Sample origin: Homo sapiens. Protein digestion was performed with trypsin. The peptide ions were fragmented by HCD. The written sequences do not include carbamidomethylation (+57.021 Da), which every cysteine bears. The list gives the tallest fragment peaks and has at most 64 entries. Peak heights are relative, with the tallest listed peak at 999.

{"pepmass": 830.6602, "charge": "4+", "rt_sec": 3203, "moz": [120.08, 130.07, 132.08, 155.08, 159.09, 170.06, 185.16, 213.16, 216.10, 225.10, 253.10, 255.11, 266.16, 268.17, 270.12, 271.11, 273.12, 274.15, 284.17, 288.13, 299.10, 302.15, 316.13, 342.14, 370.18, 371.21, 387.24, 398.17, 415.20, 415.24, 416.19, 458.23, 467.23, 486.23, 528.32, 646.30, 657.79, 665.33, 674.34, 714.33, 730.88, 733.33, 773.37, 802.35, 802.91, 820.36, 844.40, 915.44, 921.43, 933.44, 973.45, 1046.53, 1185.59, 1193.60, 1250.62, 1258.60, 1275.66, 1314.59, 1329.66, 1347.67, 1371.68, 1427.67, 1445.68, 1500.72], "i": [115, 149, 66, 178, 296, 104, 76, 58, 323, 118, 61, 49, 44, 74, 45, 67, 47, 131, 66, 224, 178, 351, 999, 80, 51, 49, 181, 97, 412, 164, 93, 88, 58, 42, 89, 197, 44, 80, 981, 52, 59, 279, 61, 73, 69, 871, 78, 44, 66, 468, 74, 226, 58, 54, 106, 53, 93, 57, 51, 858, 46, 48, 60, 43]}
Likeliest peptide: WEVIAEDGTKEIESQGSIPGFLISSGMSSHK
Reliability: 0.99
Lower-ranked matches: nothing close
Modifications: none | Chemical formula: C145H227N37O50S | Monoisotopic mass: 3318.6078 Da | Mass error: +1.2 ppm | Source protein: Transcription initiation factor TFIID subunit 7-like (TAF7L, Q5H9L4) | Protein's organism: Homo sapiens
Peak labels:
284.17 → y2
371.21 → y3
458.23 → y4
646.30 → y6
216.10 → y6+++
733.33 → y7
820.36 → y8
933.44 → y9
467.23 → y9++
1046.53 → y10
1193.60 → y11
1250.62 → y12
1347.67 → y13
674.34 → y13++
730.88 → y14++
802.91 → y16++
316.13 → b2
415.20 → b3
1258.60 → b11
1371.68 → b12
1500.72 → b13
266.16 → y2-H2O
802.35 → y8-H2O
915.44 → y9-H2O
1329.66 → y13-H2O
665.33 → y13-H2O++
921.43 → b17-H2O++
288.13 → a2
155.08 → int. PG
185.16 → int. VI-CO
213.16 → int. VI
255.11 → int. SQG-H2O
268.17 → int. IPG
273.12 → int. SQG
302.15 → int. PGF
528.32 → int. PGFLI
120.08 → immonium F
159.09 → immonium W